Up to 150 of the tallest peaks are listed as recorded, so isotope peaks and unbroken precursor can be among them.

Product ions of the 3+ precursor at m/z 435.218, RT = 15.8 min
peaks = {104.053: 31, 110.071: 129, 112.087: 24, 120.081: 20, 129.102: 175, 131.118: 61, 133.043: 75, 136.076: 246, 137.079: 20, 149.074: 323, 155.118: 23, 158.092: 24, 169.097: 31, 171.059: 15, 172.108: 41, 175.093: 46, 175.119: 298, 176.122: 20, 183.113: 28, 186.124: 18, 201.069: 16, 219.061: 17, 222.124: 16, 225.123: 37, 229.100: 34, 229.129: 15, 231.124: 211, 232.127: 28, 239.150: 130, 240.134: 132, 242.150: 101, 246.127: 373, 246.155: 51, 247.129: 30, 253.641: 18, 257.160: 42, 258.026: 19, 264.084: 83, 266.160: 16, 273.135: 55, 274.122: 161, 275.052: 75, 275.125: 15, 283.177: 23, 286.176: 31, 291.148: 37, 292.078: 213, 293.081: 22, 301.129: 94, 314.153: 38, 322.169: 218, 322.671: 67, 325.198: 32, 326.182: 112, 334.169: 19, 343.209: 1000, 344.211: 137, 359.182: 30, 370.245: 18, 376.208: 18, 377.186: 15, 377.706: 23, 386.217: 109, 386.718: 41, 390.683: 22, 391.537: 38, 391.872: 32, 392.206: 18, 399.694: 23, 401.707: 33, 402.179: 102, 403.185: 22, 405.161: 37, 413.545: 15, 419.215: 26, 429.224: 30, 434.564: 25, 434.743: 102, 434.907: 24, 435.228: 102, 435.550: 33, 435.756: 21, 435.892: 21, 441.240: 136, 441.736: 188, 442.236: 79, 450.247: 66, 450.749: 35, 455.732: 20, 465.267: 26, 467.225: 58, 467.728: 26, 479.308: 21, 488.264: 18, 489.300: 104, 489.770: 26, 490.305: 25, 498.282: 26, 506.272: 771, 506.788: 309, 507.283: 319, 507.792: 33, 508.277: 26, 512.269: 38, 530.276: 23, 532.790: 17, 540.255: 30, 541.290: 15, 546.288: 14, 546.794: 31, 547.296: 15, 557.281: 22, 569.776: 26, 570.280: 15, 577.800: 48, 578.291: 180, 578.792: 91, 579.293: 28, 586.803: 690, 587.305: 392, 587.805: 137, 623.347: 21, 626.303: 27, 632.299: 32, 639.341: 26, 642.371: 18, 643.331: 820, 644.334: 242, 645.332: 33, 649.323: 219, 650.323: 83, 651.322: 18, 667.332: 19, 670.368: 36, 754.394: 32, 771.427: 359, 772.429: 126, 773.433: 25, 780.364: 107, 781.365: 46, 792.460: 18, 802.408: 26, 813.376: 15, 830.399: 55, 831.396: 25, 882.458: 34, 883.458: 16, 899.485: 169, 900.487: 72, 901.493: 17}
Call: MC[Carbamidomethyl]LQKHYPAR (very strong, 99%)
PTMs: carbamidomethylation on C2
Calculated mass: 1302.6325 Da
Bond coverage: 9 of 9
Ions assigned:
y1	175.119
y2	246.155
y3	343.209
y3 2+	172.108
y4	506.272
y4 2+	253.641
y5	643.331
y5 2+	322.169
y6	771.427
y6 2+	386.217
y7	899.485
y7 2+	450.247
y8 2+	506.788
y9 2+	586.803
y9 3+	391.537
b2	292.078
b3	405.161
b6 2+	399.694
y1-NH3	158.092
y2-NH3	229.129
y3-H2O	325.198
y3-NH3	326.182
y4-H2O	488.264
y5-NH3	626.303
y6-NH3	754.394
y6-NH3 2+	377.706
y7-NH3	882.458
y7-NH3 2+	441.736
y9-NH3 2+	578.291
b6-H2O	780.364
b6-H2O 2+	390.683
a2	264.084
internal-PA	169.097
internal-LQ	242.150
internal-C[Carbamidomethyl]L-CO	246.127
internal-QK	257.160
internal-KH	266.160
internal-HY-CO	273.135
internal-C[Carbamidomethyl]L	274.122
internal-HY	301.129
internal-LQK	370.245
internal-C[Carbamidomethyl]LQ	402.179
internal-KHY	429.224
internal-C[Carbamidomethyl]LQK	530.276
internal-QKHY	557.281
imm. M	104.053
imm. H	110.071
imm. R-NH3	112.087
imm. C(cam)	133.043
imm. Y	136.076
imm. Y 13C	137.079
y1 13C	176.122
internal-C[Carbamidomethyl]L-CO 13C	247.129
internal-C[Carbamidomethyl]L 13C	275.125
b2 13C	293.081
y5 2+ 13C	322.671
y3 13C	344.211
y6 2+ 13C	386.718
y9 3+ 13C	391.872
y9 3+ 13C2	392.206
internal-C[Carbamidomethyl]LQ 13C	403.185
y7-NH3 2+ 13C	442.236
y7 2+ 13C	450.749
y9-NH3 2+ 13C	578.792
y9-NH3 2+ 13C2	579.293
y9 2+ 13C	587.305
y9 2+ 13C2	587.805
y5 13C	644.334
y5 13C2	645.332
y6 13C	772.429
y6 13C2	773.433
b6-H2O 13C	781.365
y7-NH3 13C	883.458
y7 13C	900.487
y7 13C2	901.493

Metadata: Fragmentation was done with HCD. Origin: chemical peptide synthesis.